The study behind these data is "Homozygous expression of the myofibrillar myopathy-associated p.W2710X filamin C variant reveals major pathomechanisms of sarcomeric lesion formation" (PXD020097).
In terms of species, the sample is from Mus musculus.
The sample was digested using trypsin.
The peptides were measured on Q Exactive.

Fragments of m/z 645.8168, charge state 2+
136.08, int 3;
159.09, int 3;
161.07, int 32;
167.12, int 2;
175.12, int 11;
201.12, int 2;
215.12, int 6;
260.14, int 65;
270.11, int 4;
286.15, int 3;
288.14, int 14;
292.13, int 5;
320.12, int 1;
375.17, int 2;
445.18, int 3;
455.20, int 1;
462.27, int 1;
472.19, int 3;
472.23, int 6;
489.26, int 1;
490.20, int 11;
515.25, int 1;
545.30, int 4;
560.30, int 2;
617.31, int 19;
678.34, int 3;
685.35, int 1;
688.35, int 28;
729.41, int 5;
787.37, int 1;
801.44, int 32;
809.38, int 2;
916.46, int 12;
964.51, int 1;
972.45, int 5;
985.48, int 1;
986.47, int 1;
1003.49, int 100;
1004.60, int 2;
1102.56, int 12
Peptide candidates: {"[+57.0215]-MVSDIAGAWQR": 0.80, "M[+57.0215]VSDIAGAWQR": 0.10}
Protein match: Alpha-actinin-2 (Actn2, Q9JI91)
Assigned peaks (first sequence): W immonium at 159.09 | a1 at 161.07 | y1 at 175.12 | a2 at 260.14 | y2-NH3 at 286.15 | b2 at 288.14 | b3 at 375.17 | b4-H2O at 472.19 | y3-NH3 at 472.23 | y3 at 489.26 | b4 at 490.20 | y4 at 560.30 | y5 at 617.31 | y6 at 688.35 | y7 at 801.44 | y8 at 916.46 | y9-H2O at 985.48 | y9-NH3 at 986.47 | y9 at 1003.49 | y10 at 1102.56